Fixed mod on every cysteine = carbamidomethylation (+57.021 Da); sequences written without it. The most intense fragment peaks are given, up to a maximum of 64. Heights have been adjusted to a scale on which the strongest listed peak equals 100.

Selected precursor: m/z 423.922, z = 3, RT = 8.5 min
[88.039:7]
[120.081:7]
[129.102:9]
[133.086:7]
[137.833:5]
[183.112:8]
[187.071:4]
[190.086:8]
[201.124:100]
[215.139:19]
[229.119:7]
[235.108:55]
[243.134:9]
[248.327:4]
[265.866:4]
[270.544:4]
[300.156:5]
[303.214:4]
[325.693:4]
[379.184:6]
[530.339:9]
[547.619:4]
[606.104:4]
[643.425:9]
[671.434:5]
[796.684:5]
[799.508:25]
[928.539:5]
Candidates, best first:
  DLIEGVLNLRK (99%)
PTMs: none | Elemental formula: C56H100N16O17 | Explained intensity: 61% | Bond coverage: 5 of 10 | Observed mass: 1268.744 Da | Order taken from the database: D1-L2, I3-E4, G5-V6, N8-L9, R10-K11
Peaks accounted for:
ion	m/z
a1	88.039
y1-H2O	129.102
EG internal	187.071
a2	201.124
IE-CO internal	215.139
b2	229.119
IE internal	243.134
IEG internal	300.156
y2	303.214
y4	530.339
y5	643.425
y7	799.508

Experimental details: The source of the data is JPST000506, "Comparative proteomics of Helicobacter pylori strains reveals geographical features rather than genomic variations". Sample details: organism: Helicobacter pylori. Cleavage enzyme: trypsin.